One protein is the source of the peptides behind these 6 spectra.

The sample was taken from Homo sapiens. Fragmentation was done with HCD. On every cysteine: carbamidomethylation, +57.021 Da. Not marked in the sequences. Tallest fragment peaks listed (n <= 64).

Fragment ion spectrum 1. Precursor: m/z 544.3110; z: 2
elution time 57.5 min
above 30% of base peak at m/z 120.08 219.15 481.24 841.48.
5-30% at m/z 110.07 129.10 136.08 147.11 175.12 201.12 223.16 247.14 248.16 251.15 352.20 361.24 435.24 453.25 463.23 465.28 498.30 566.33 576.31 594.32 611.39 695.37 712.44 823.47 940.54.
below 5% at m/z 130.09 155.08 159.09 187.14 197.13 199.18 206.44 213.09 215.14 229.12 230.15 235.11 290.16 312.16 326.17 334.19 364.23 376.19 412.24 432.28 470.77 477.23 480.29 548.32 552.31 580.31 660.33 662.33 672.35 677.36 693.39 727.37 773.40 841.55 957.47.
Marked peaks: 147.11 is y1, 248.16 is y2, 361.24 is y3, 498.30 is y4, 611.39 is y5, 712.44 is y6, 841.48 is y7, 940.54 is y8, 470.77 is y8++, 247.14 is b2, 376.19 is b3, 477.23 is b4, 727.37 is b6, 129.10 is y1-H2O, 130.09 is y1-NH3, 230.15 is y2-H2O, 480.29 is y4-H2O, 823.47 is y7-H2O, 412.24 is y7-H2O++, 219.15 is a2, 187.14 is internal-TL-CO, 197.13 is internal-TL-H2O, 201.12 is internal-VE-CO, 215.14 is internal-TL, 223.16 is internal-LH-CO, 229.12 is internal-VE, 251.15 is internal-LH, 334.19 is internal-TLH-H2O, 352.20 is internal-TLH, 364.23 is internal-LHI, 465.28 is internal-TLHI, 481.24 is internal-ETLH, 110.07 is immonium H, 120.08 is immonium F
Best candidate: FVETLHITK
Confidence: high, 99%
Could also be: none

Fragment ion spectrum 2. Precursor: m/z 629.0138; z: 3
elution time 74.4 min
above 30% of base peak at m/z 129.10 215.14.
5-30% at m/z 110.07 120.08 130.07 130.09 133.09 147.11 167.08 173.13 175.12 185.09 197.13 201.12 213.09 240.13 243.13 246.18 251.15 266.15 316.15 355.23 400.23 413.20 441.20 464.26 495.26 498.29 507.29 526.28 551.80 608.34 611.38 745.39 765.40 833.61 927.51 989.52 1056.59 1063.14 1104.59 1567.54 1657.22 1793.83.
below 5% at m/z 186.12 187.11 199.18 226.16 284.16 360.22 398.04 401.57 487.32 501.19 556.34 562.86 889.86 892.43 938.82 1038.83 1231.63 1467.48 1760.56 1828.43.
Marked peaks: 147.11 is y1, 246.18 is y2, 360.22 is y3, 507.29 is y4, 608.34 is y5, 745.39 is y6, 989.52 is y8, 495.26 is y8++, 551.80 is y9++, 1231.63 is y10, 243.13 is b2, 129.10 is y1-H2O, 130.09 is y1-NH3, 765.40 is b7-H2O, 215.14 is a2, 266.15 is internal-PSV-H2O, 284.16 is internal-PSV, 316.15 is internal-SVE, 413.20 is internal-PSVE, 526.28 is internal-PSVEL, 110.07 is immonium H, 120.08 is immonium F
Best candidate: EIKPSVELPFHTFNVK
Confidence: high, 99%
Could also be: none

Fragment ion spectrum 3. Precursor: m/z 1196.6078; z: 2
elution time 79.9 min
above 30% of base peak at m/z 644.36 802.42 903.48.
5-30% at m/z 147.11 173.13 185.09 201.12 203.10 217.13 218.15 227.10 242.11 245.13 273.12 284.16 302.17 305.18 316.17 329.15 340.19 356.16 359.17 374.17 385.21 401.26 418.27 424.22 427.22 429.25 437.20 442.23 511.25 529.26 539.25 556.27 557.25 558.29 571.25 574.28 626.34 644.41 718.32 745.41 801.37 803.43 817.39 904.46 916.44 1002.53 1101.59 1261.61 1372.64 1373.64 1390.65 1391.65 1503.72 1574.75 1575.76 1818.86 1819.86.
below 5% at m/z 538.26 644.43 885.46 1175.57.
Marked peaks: 147.11 is y1, 218.15 is y2, 305.18 is y3, 418.27 is y4, 644.36 is y6, 745.41 is y7, 903.48 is y9, 201.12 is b2, 302.17 is b3, 574.28 is b6, 1002.53 is b10, 885.46 is y9-H2O, 284.16 is b3-H2O, 385.21 is b4-H2O, 442.23 is b5-H2O, 556.27 is b6-H2O, 557.25 is b6-NH3, 801.37 is b8-NH3, 1373.64 is b13-NH3, 173.13 is a2, 185.09 is internal-TT-H2O, 203.10 is internal-TT, 217.13 is internal-PF-CO, 227.10 is internal-PE, 245.13 is internal-PF, 273.12 is internal-TGN, 316.17 is internal-PFA, 340.19 is internal-PEL, 359.17 is internal-NPF, 374.17 is internal-TTGN, 427.22 is internal-PELS, 429.25 is internal-PFAL, 558.29 is internal-PFALE, 718.32 is internal-PFALEC
Best candidate: TVTTGNPFALECVVTGTPELSAK
Confidence: high, 99%
Could also be: none

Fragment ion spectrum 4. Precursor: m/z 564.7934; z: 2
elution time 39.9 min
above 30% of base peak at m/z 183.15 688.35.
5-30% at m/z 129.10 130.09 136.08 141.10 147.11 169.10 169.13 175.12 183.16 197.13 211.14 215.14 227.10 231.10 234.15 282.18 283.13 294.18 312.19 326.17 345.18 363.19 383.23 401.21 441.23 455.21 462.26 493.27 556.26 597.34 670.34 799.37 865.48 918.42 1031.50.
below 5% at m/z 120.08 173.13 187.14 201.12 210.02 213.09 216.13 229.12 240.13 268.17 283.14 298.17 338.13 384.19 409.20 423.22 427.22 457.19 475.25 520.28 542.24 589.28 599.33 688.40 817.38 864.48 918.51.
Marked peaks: 147.11 is y1, 234.15 is y2, 363.19 is y3, 462.26 is y4, 688.35 is y6, 409.20 is y7++, 211.14 is b2, 312.19 is b3, 441.23 is b4, 129.10 is y1-H2O, 130.09 is y1-NH3, 216.13 is y2-H2O, 345.18 is y3-H2O, 670.34 is y6-H2O, 294.18 is b3-H2O, 423.22 is b4-H2O, 520.28 is b5-H2O, 183.15 is a2, 187.14 is internal-IT-CO, 197.13 is internal-IT-H2O, 201.12 is internal-EV-CO, 213.09 is internal-TE-H2O, 215.14 is internal-IT, 227.10 is internal-EP, 229.12 is internal-EV, 231.10 is internal-TE, 326.17 is internal-PEV, 455.21 is internal-EPEV
Best candidate: PITEPEVESK
Confidence: high, 99%
Could also be: none

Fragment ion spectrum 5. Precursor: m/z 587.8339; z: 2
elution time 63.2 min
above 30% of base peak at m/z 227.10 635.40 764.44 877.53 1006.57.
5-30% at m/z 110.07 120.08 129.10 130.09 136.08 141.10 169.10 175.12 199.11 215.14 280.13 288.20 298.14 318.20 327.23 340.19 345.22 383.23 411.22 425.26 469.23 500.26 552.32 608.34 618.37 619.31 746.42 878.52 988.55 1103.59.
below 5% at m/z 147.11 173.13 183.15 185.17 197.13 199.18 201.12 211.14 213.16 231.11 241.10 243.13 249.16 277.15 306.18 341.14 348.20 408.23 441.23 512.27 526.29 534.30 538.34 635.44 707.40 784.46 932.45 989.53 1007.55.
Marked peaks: 175.12 is y1, 288.20 is y2, 425.26 is y3, 538.34 is y4, 635.40 is y5, 318.20 is y5++, 764.44 is y6, 877.53 is y7, 1006.57 is y8, 552.32 is y9++, 169.10 is b2, 298.14 is b3, 411.22 is b4, 408.23 is y3-NH3, 618.37 is y5-NH3, 988.55 is y8-H2O, 989.53 is y8-NH3, 280.13 is b3-H2O, 619.31 is b6-H2O, 141.10 is a2, 383.23 is a4, 183.15 is internal-PL-CO, 199.11 is internal-PE-CO, 211.14 is internal-PL, 215.14 is internal-EL-CO, 227.10 is internal-PE, 243.13 is internal-EL, 340.19 is internal-PEL, 348.20 is internal-PLH, 469.23 is internal-PELE, 110.07 is immonium H
Best candidate: APELEPLHLR
Confidence: high, 99%
Could also be: none

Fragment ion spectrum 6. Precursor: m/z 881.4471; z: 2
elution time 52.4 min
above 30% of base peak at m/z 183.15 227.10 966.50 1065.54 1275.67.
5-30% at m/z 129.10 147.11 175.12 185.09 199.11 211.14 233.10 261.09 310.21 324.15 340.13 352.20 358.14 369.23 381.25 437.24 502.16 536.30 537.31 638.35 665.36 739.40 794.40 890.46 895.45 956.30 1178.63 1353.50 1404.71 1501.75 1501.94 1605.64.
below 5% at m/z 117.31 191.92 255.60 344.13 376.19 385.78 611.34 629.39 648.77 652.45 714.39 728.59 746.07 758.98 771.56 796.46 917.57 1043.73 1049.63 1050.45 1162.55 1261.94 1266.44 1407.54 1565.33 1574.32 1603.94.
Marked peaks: 175.12 is y1, 369.23 is y3, 537.31 is y5, 665.36 is y6, 794.40 is y7, 966.50 is y9, 638.35 is y12++, 261.09 is b2, 358.14 is b3, 352.20 is y3-NH3, 340.13 is b3-H2O, 233.10 is a2, 310.21 is internal-PIV, 324.15 is internal-PEP, 381.25 is internal-PIVA, 437.24 is internal-PEPI, 536.30 is internal-PEPIV, 611.34 is internal-PIVATE
Best candidate: EMPEPIVATEQPAPPR
Confidence: high, 99%
Could also be: none

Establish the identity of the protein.
Titin (TTN, Q8WZ42).